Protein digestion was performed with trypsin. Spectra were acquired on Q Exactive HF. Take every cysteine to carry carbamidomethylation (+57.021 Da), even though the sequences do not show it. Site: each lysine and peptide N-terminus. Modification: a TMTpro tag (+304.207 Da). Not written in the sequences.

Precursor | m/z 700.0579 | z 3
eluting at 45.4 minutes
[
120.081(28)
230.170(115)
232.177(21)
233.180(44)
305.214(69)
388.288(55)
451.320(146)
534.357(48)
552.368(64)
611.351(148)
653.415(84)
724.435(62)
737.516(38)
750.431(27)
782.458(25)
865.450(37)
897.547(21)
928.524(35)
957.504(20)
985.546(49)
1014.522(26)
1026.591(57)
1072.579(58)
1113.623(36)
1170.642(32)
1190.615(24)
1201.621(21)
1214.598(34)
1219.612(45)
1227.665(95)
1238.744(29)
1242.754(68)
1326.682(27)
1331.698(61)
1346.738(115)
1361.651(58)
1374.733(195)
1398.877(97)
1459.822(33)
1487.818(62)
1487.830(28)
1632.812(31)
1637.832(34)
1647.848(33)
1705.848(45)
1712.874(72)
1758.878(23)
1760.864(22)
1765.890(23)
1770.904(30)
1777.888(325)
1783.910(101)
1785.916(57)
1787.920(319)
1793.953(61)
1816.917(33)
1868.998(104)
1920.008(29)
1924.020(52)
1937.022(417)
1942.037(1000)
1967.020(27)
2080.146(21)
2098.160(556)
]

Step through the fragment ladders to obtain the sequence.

From precursor m/z 700.0579 and charge 3+, the neutral mass comes to 2097.152 Da.

For the y series, read from the C-terminus and start from water plus a proton (19.018):
y1 451.320: +432.302 = K(+304.21)
y2 611.351: +160.031 = C(+57.02)
y3 724.435: +113.084 = L/I
y5 928.524: +204.089 = a mass that would fit F + G
y6 985.546: +57.022 = G
y7 1072.579: +87.033 = S
y8 1201.621: +129.042 = E
y9 1361.651: +160.030 = C(+57.02)
From the last y ion up to MH+: 736.51 = K(+304.21) with the terminal +304.21

From the N-terminus, the b series, with one proton (1.007) as its origin:
b1 737.516: +736.509 = K(+304.21) with the terminal +304.21
b2 897.547: +160.031 = C(+57.02)
b3 1026.591: +129.044 = E
b4 1113.623: +87.032 = S
b5 1170.642: +57.019 = G
b6 1227.665: +57.023 = G
b7 1374.733: +147.068 = F
b8 1487.818: +113.085 = L/I
b9 1647.848: +160.030 = C(+57.02)
Delta (MH+ - H2O - last b): 432.30 = K(+304.21)

Peptide: KCESGGFICK | calculated mass: 2097.153 Da. The ladders do not distinguish L from I.

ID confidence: 0.99
What each peak is:
120.081 → immonium F
305.214 → whole tag
451.320 → y1
611.351 → y2
724.435 → y3
737.516 → b1
897.547 → b2
928.524 → y5
985.546 → y6
1026.591 → b3
1072.579 → y7
1113.623 → b4
1170.642 → b5
1201.621 → y8
1227.665 → b6
1346.738 → a7
1361.651 → y9
1374.733 → b7
1459.822 → a8
1487.818 → b8
1647.848 → b9
2098.160 → precursor